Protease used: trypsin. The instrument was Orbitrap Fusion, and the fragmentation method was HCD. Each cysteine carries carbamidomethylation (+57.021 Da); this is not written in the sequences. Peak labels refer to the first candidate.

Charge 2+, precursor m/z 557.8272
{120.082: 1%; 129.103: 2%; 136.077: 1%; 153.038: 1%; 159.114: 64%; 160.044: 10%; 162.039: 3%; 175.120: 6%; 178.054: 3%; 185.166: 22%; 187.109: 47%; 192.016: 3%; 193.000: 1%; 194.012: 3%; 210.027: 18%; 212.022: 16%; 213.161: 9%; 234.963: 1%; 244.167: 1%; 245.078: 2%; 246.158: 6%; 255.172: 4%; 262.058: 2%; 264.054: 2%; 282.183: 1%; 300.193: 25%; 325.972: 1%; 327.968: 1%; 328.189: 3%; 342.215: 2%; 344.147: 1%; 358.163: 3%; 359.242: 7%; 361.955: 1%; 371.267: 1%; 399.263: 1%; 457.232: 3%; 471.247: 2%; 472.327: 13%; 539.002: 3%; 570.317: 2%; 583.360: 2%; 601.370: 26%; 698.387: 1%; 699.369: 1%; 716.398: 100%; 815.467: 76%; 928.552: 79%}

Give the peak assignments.
175.120 is y1 +R; 246.158 is y2 +A; 359.242 is y3 +L; 472.327 is y4 +I; 601.370 is y5 +E; 716.398 is y6 +D; 815.467 is y7 +V; 928.552 is y8 +L; 187.109 is b2 +SV; 300.193 is b3 +L; 399.263 is b4 +V; 342.215 is y3-NH3; 583.360 is y5-H2O; 698.387 is y6-H2O; 699.369 is y6-NH3; 282.183 is b3-H2O; 159.114 is a2; 371.267 is a4; 185.166 is VL-CO internal; 213.161 is VL internal; 245.078 is DE internal; 328.189 is LVD internal; 344.147 is VDE internal; 358.163 is DEI internal; 457.232 is LVDE internal; 471.247 is DEIL internal

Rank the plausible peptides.
SVLVDEILAR
Chance of being right: 0.99
Could also be: nothing close

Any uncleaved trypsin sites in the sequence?
None.

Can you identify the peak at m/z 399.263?
At m/z 399.263 the ion is b4, which denotes the first 4 residues (SVLV), charge 1+.

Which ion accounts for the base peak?
For m/z 716.398, the assignment is y6: the last 6 residues (DEILAR), charge 1+.